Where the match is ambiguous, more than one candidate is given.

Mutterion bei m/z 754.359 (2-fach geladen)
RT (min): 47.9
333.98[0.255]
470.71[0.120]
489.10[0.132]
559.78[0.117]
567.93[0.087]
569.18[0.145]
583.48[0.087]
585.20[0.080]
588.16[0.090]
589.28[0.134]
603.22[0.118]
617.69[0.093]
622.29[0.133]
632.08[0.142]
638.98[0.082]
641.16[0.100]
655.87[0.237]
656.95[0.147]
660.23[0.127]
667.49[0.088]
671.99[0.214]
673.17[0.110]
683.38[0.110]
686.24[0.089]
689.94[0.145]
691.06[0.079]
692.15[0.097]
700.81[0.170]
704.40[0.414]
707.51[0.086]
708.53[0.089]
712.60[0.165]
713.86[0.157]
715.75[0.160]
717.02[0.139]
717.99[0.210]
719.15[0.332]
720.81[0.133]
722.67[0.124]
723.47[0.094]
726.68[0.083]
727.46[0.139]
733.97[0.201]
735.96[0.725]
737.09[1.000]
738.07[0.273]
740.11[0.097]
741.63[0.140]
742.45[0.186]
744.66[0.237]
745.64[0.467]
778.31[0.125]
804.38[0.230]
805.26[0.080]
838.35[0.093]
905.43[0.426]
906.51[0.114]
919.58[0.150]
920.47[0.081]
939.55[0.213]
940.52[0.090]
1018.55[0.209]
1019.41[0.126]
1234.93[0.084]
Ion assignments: 489.10 y4, 585.20 b6-H2O, 588.16 y5, 603.22 b6, 686.24 b7-H2O, 704.40 b7, 745.64 p-H2O(2+), 804.38 y7, 805.26 y7 iso1, 905.43 y8, 906.51 y8 iso1, 1018.55 y9
Best candidate: GSETDITSEVNDIK
ID confidence: very strong, 99%
Other candidates: n/a
Modifications: none
Formula: C61H102N16O28
Bonds covered: 5 of 13
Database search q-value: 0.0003

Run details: Enzyme: trypsin. Ion dissociation was performed by CID. The fragment scans are low resolution (about ±0.5 m/z).